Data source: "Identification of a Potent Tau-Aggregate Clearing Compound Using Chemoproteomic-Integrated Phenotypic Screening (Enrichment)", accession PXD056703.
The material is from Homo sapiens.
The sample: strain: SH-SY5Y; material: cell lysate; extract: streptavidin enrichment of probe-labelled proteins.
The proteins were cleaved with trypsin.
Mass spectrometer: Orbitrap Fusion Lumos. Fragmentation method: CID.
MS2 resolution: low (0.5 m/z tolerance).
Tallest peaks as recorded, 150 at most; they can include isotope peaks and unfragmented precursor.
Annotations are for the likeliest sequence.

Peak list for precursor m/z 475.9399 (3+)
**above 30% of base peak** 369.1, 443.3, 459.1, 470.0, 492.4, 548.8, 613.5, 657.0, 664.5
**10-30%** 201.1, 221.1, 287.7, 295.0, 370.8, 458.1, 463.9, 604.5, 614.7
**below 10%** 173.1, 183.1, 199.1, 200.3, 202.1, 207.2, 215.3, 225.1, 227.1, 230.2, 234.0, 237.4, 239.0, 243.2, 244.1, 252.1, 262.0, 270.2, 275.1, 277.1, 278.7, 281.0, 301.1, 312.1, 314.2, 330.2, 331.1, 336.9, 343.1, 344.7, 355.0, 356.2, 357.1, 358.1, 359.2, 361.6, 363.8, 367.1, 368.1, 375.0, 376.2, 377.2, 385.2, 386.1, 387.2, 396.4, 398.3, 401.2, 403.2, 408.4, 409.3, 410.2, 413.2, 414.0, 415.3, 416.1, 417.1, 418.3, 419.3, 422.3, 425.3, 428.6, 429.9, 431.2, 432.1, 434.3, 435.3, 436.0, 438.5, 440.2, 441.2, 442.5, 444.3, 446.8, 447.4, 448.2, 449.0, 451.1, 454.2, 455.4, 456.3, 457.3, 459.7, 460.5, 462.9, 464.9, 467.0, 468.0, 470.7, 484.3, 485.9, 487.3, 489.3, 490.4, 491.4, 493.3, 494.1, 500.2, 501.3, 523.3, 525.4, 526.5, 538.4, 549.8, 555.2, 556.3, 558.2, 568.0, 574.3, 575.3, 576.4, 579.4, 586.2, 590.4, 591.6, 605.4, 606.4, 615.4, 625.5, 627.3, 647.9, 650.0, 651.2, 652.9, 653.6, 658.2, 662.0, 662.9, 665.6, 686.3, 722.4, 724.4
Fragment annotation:
173.1  a2
183.1  b2-H2O
201.1  b2
312.1  b3-H2O
330.2  b3
370.8  y4^2
376.2  y1
425.3  b4-H2O
443.3  b4
444.3  b4 isotope
463.9  y5^2
470.0  prec-H2O^3
490.4  y2
492.4  y6^2
500.2  b5
501.3  b5 isotope
548.8  y7^2
604.5  y8-H2O^2
613.5  y8^2
657.0  y9^2
Leading candidate: LSELGWLHNK(tmt), firm, 99%
Monoisotopic mass: 1424.7979 Da
Error: -0.0 ppm
Share of listed intensity explained: 49%
Bond coverage: 8 of 9
Species: Homo sapiens
Measured neutral mass: 1424.798 Da
Residues the ladder does not order: L7-H8